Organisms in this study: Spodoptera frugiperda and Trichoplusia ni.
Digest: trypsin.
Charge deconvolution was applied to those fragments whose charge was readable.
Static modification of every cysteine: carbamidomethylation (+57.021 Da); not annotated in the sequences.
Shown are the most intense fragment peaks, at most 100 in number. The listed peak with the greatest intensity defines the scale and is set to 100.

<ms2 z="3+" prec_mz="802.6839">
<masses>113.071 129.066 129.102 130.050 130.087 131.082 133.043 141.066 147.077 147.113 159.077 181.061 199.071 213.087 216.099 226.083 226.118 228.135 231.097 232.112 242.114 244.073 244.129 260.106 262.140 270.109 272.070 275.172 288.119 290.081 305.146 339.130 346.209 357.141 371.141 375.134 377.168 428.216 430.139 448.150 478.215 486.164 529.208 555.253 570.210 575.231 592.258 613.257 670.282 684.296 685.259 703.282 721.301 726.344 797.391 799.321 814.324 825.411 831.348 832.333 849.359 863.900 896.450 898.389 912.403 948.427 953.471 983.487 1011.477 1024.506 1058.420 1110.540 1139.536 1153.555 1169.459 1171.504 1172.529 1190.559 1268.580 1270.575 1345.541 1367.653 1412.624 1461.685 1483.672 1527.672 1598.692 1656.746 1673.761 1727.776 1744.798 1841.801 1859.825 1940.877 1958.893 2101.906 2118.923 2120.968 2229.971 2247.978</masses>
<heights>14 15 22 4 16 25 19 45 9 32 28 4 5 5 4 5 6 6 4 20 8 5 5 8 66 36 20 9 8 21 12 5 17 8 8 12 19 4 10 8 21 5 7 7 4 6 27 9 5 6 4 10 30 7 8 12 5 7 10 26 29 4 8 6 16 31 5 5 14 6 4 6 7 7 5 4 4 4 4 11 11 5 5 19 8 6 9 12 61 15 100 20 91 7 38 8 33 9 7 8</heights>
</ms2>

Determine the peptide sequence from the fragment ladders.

Precursor (3+) at m/z 802.6839: neutral mass 2405.030 Da.

Here is the y series, read from the C-terminus and starting from water plus a proton (19.018):
y1 147.113: +128.095 = K
y2 262.140: +115.027 = D
y3 377.168: +115.028 = D
y4 478.215: +101.047 = T
y5 592.258: +114.043 = N
y6 721.301: +129.043 = E
y7 849.359: +128.058 = Q
y8 948.427: +99.068 = V
y10 1190.559: +242.132 = a gap, perhaps E + L/I, or K + N
y12 1461.685: +271.126 = a gap, perhaps D + R
y14 1673.761: +212.076 = a gap, perhaps D + P
y15 1744.798: +71.037 = A
y16 1859.825: +115.027 = D
y17 1958.893: +99.068 = V
y18 2118.923: +160.030 = C(+57.02)
y19 2247.978: +129.055 = E
MH+ - last y ion: 158.06 = a gap, perhaps A + S, or G + T

We read the b series from the N-terminus, starting from a proton (1.007):
b2 159.077: +158.070 = a gap, perhaps A + S, or G + T
b3 288.119: +129.042 = E
b4 448.150: +160.031 = C(+57.02)
b? 1345.541: +897.391 = a stretch that the mass alone does not identify

Given the precursor mass, the b ion at 1345.541 and the y ion at 1190.559 break bonds that are 129.06 apart: E
Given the precursor mass, the b ion at 1345.541 and the y ion at 948.427 break bonds that are 113.08 apart: L/I

The steps fix [158.070 Da]ECVDA[212.076 Da][271.126 Da]ELVQENTDDK, where a mass stands for residues that they leave open. L is written for L/I.

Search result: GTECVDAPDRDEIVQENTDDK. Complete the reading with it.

GT accounts for the 158.070 gap (calc. 158.069).
PD accounts for the 212.076 gap (calc. 212.080).
RD accounts for the 271.126 gap (calc. 271.128).
The peptide's calculated mass is 2405.029 Da.

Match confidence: 99%
Ion assignments:
147.113: y1
262.140: y2
377.168: y3
478.215: y4
592.258: y5
721.301: y6
849.359: y7
948.427: y8
1190.559: y10
1461.685: y12
1673.761: y14
1744.798: y15
1859.825: y16
1958.893: y17
2118.923: y18
2247.978: y19
159.077: b2
288.119: b3
448.150: b4
1345.541: b12
129.102: y1-H2O
130.087: y1-NH3
244.129: y2-H2O
231.097: y4-NH3++
575.231: y5-NH3
831.348: y7-H2O
832.333: y7-NH3
1656.746: y14-NH3
1727.776: y15-NH3
863.900: y15-H2O++
1841.801: y16-H2O
1940.877: y17-H2O
2101.906: y18-NH3
2229.971: y19-H2O
141.066: b2-H2O
270.109: b3-H2O
430.139: b4-H2O
529.208: b5-H2O
131.082: a2
213.087: internal PD
216.099: internal NT
228.135: internal VQ
232.112: internal CV-CO
260.106: internal CV
272.070: internal EC-H2O
290.081: internal EC
375.134: internal CVD
613.257: internal PDRDE
726.344: internal PDRDEI
133.043: Imm-C(cam)